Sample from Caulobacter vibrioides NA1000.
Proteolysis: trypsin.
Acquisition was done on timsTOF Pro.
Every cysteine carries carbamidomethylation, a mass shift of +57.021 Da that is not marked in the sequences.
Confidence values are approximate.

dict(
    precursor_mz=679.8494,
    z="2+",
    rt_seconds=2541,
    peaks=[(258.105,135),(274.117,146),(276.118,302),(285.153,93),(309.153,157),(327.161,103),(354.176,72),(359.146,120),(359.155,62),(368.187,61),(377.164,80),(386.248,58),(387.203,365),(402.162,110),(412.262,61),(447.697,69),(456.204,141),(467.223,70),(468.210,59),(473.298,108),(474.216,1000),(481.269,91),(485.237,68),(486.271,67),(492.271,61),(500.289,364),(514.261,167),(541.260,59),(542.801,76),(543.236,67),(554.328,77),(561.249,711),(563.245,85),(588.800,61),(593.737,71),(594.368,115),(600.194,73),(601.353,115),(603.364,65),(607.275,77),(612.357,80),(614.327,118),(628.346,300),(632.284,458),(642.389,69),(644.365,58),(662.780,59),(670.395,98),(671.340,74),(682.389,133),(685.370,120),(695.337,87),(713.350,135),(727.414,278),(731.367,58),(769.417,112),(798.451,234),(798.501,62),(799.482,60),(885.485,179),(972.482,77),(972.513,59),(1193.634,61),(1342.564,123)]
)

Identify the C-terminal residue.
It is glutamate (E).

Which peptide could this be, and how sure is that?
{"LCLIQVASPTQE": "almost certain, 99%"}

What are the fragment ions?
y2 (276.118); y3 (377.164); y4 (474.216); y5 (561.249); y6 (632.284); b2 (274.117); b3 (387.203); b4 (500.289); b5 (628.346); b6 (727.414); b7 (798.451); b8 (885.485); y2-H2O (258.105); y3-H2O (359.155); y4-H2O (456.204); y5-H2O (543.236); y7-H2O (713.350); b11-H2O (1193.634); prec-NH3++ (671.340)

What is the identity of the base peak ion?
For m/z 474.216, the assignment is y4: the last 4 residues (PTQE), charge 1+.